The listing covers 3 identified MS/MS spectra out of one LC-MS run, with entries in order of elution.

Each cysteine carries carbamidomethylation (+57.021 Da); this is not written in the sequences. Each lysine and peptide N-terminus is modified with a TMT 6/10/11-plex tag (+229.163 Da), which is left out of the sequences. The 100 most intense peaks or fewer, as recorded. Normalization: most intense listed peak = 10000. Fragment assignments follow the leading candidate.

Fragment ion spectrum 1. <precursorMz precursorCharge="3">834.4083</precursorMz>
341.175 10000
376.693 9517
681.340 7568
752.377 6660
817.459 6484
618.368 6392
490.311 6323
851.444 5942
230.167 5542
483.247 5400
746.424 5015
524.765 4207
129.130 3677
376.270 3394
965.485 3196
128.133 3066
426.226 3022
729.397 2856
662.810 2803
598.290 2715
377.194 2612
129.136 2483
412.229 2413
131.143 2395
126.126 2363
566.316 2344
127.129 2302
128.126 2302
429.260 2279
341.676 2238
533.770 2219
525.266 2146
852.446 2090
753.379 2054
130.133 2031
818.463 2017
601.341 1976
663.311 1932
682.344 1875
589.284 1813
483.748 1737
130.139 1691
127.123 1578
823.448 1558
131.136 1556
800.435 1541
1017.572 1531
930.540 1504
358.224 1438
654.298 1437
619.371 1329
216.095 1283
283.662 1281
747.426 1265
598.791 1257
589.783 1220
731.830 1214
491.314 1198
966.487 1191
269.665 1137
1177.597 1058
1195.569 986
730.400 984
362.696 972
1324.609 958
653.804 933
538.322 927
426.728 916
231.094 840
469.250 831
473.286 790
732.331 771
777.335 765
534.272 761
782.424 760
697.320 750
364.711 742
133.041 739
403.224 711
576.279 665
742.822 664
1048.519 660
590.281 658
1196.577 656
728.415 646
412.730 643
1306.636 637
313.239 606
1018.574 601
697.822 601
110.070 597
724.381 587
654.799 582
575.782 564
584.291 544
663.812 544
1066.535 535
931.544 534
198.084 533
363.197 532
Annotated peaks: 341.18 b4^2+, 376.69 b5^2+, 681.34 b4, 752.38 b5, 817.46 y5, 618.37 y3, 490.31 y2, 851.44 b6, 230.17 tag ion, 483.25 b7^2+, 746.42 y4, 524.77 b8-H2O^2+, 129.13 tag reporter, 376.27 y1, 965.49 b7, 128.13 tag reporter, 426.23 b6^2+, 729.40 y4-NH3, 662.81 b10^2+, 598.29 b9^2+, 377.19 b5^2+ iso1, 129.14 tag reporter, 412.23 b2-NH3, 131.14 tag reporter, 126.13 tag reporter, 566.32 b3, 127.13 tag reporter, 128.13 tag reporter, 429.26 b2, 341.68 b4^2+ iso1, 533.77 b8^2+, 525.27 b8-H2O^2+ iso1, 852.45 b6 iso1, 753.38 b5 iso1, 130.13 tag reporter, 818.46 y5 iso1, 601.34 y3-NH3, 663.31 b10^2+ iso1, 682.34 b4 iso1, 589.28 b9-H2O^2+, 483.75 b7^2+ iso1, 130.14 tag reporter, 127.12 tag reporter, 823.45 a6, 131.14 tag reporter, 800.44 y5-NH3, 1017.57 y7, 930.54 y6, 358.22 b1, 654.30 b10-NH3^2+, 619.37 y3 iso1, 216.10 int NT, 283.66 b3^2+, 747.43 y4 iso1, 598.79 b9^2+ iso1, 589.78 b9-H2O^2+ iso1, 491.31 y2 iso1, 966.49 b7 iso1, 1177.60 y8, 1195.57 b9, 730.40 y4-NH3 iso1, 1324.61 b10, 653.80 b10-H2O^2+, 538.32 a3, 426.73 b6^2+ iso1, 231.09 int TE, 473.29 y2-NH3, 777.34 b12-H2O^2+, 534.27 b8^2+ iso1, 133.04 imm. C(cam), 742.82 b11^2+, 1048.52 b8-H2O, 590.28 b9-H2O^2+ iso2, 1196.58 b9 iso1, 728.42 y4-H2O, 1306.64 y9, 1018.57 y7 iso1, 110.07 imm. H, 724.38 a5, 654.80 b10-NH3^2+ iso1, 663.81 b10^2+ iso2, 1066.54 b8, 931.54 y6 iso1, 198.08 int NT-H2O
Best candidate: QAHDAVNTEECSLAQQNK
Confidence: high
Mods: only the fixed ones
Monoisotopic mass: 2500.2382 Da
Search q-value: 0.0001

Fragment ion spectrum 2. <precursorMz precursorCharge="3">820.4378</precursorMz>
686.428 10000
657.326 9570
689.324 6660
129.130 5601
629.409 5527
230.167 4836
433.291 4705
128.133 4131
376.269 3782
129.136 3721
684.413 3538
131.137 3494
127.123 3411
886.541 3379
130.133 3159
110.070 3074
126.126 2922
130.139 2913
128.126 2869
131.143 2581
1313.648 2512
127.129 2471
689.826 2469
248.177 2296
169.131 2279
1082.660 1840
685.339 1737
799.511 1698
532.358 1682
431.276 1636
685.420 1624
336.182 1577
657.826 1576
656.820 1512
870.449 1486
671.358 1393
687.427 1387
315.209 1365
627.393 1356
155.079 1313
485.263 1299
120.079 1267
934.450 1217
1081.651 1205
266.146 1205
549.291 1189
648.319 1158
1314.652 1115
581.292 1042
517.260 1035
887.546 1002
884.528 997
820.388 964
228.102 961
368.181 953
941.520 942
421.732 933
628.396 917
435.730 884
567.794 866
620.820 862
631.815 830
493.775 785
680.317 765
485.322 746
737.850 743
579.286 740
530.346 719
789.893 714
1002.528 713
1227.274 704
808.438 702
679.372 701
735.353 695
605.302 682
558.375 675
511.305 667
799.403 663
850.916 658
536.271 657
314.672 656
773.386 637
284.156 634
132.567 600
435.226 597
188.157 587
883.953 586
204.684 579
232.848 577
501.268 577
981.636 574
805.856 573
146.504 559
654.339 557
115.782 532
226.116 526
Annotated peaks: 686.43 y5, 689.32 b10^2+, 129.13 tag reporter, 629.41 y4, 230.17 tag ion, 433.29 y2, 128.13 tag reporter, 376.27 y1, 129.14 tag reporter, 131.14 tag reporter, 127.12 tag reporter, 886.54 y7, 130.13 tag reporter, 126.13 tag reporter, 130.14 tag reporter, 128.13 tag reporter, 131.14 tag reporter, 1313.65 b10-CH4SO, 127.13 tag reporter, 689.83 b10^2+ iso1, 1082.66 y9, 799.51 y6, 532.36 y3, 870.45 b6-CH4SO, 671.36 b4-CH4SO, 687.43 y5 iso1, 315.21 y4^2+, 934.45 b6, 266.15 int PVS-H2O, 1314.65 b10-CH4SO iso1, 581.29 b8^2+, 517.26 b7^2+, 887.55 y7 iso1, 368.18 b4^2+, 631.82 b9^2+, 680.32 b10-H2O^2+, 737.85 b11^2+, 735.35 b4, 284.16 int PVS
Best candidate: RM(+15.99)SDAQVQTDPVSIGPVGK
Confidence: high
Mods: oxidation on M2
Monoisotopic mass: 2458.3256 Da
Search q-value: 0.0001

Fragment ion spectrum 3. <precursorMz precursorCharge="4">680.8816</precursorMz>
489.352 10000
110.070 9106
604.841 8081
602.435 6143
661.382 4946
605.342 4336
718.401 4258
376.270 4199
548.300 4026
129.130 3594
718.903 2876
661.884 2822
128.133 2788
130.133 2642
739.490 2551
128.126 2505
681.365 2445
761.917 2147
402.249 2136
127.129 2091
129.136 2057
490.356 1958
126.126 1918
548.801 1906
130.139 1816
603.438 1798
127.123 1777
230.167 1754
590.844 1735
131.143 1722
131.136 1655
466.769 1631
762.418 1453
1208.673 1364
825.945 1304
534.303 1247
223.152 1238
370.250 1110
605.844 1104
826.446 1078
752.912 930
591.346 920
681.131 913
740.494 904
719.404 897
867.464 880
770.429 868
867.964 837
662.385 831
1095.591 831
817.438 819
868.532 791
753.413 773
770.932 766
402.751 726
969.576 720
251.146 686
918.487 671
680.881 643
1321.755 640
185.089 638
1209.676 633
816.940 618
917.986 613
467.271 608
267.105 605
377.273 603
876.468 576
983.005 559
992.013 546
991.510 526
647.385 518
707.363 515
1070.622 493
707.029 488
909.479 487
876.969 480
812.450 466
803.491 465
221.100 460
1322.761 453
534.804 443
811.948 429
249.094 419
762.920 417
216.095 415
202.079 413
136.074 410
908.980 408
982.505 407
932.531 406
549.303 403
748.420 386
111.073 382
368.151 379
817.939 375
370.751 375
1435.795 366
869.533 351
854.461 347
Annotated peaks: 489.35 y2, 110.07 imm. H, 604.84 b6^2+, 602.44 y3, 661.38 b7^2+, 605.34 b6^2+ iso1, 718.40 b8^2+, 376.27 y1, 548.30 b5^2+, 129.13 tag reporter, 718.90 b8^2+ iso1, 661.88 b7^2+ iso1, 128.13 tag reporter, 130.13 tag reporter, 739.49 y4, 128.13 tag reporter, 761.92 b9^2+, 402.25 b3^2+, 127.13 tag reporter, 129.14 tag reporter, 490.36 y2 iso1, 126.13 tag reporter, 548.80 b5^2+ iso1, 130.14 tag reporter, 603.44 y3 iso1, 127.12 tag reporter, 230.17 tag ion, 590.84 y8-H2O^2+, 131.14 tag reporter, 131.14 tag reporter, 466.77 b4^2+, 762.42 b9^2+ iso1, 1208.67 b6, 825.95 b10^2+, 223.15 int HI-CO, 370.25 y4^2+, 605.84 b6^2+ iso2, 826.45 b10^2+ iso1, 752.91 b9-H2O^2+, 591.35 y8-H2O^2+ iso1, 681.13 p^4+ iso1, 740.49 y4 iso1, 719.40 b8^2+ iso2, 867.46 b11-H2O^2+, 867.96 b11-H2O^2+ iso1, 662.39 b7^2+ iso2, 1095.59 b5, 817.44 b10-NH3^2+, 868.53 y5, 753.41 b9-H2O^2+ iso1, 402.75 b3^2+ iso1, 969.58 y6, 251.15 int HI, 918.49 b12-H2O^2+ iso1, 680.88 p^4+, 1321.76 b7, 1209.68 b6 iso1, 816.94 b10-H2O^2+, 917.99 b12-H2O^2+, 467.27 b4^2+ iso1, 267.11 int EH, 377.27 y1 iso1, 876.47 b11^2+, 983.01 b13-NH3^2+, 992.01 b13^2+ iso1, 991.51 b13^2+, 707.36 b14^3+ iso1, 1070.62 y7, 707.03 b14^3+, 876.97 b11^2+ iso1, 803.49 b3, 1322.76 b7 iso1, 249.09 int EH-H2O, 762.92 b9^2+ iso2, 216.10 int SQ, 202.08 int NS, 136.07 imm. Y, 982.51 b13-H2O^2+, 932.53 b4, 549.30 b5^2+ iso2, 111.07 imm. H iso1, 368.15 int TEH, 817.94 b10-NH3^2+ iso1, 370.75 y4^2+ iso1, 1435.80 b8, 869.53 y5 iso1
Best candidate: TKDEYLINSQTTEHIIK
Confidence: high
Mods: only the fixed ones
Monoisotopic mass: 2719.5365 Da
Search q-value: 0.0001

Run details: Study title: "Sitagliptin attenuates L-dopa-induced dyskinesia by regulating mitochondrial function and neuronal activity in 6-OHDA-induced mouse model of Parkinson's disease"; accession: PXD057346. Sample origin: Mus musculus. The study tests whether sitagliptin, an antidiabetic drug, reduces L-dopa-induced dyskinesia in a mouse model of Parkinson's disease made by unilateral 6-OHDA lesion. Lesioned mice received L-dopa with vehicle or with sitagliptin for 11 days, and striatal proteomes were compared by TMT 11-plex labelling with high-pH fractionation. The protease here was trypsin. Recorded with HCD fragmentation (instrument: Orbitrap Exploris 240).